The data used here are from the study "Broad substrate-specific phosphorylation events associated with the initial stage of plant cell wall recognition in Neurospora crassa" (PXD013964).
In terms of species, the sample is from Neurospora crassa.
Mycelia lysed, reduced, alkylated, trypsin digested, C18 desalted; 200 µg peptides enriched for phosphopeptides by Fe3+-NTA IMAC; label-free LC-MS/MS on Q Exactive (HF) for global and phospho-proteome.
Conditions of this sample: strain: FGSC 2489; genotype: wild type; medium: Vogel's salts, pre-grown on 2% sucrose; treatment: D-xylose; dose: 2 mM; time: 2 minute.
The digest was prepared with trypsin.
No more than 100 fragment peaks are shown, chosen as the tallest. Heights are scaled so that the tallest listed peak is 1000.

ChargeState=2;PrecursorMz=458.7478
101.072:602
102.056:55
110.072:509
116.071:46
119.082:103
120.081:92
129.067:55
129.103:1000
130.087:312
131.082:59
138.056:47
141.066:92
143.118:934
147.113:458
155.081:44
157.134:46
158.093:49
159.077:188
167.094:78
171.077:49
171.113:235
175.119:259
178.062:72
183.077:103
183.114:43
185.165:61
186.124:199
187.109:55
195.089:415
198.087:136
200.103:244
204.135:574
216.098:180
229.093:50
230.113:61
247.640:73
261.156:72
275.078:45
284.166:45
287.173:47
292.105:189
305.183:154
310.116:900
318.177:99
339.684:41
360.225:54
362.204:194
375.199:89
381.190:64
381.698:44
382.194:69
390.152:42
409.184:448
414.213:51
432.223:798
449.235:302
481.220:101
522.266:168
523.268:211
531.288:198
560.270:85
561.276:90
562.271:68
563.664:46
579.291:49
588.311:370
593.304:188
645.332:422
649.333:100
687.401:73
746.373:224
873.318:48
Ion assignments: y1 (147.113), y2 (204.135), y3 (261.156), y4 (318.177), y5 (375.199), y6 (432.223), y7 (531.288), y8 (588.311), y9 (645.332), y10 (746.373), b2 (171.113), y1-H2O (129.103), y1-NH3 (130.087), y2-H2O (186.124), y2-NH3 (187.109), a2 (143.118), internal TGG-H2O (198.087), internal TGG (216.098), internal GGGG (229.093)
Best match: GLTGGVGGGGGK
Confidence in the match: 99%
Runners-up: none close
PTMs: none
Molecular formula: C37H65N13O14
Mass error: +4.0 ppm
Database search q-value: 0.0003
Protein: Large ribosomal subunit protein bL19m (img1, Q7RYW8)
Protein positions: 237-248
Protein's organism: Neurospora crassa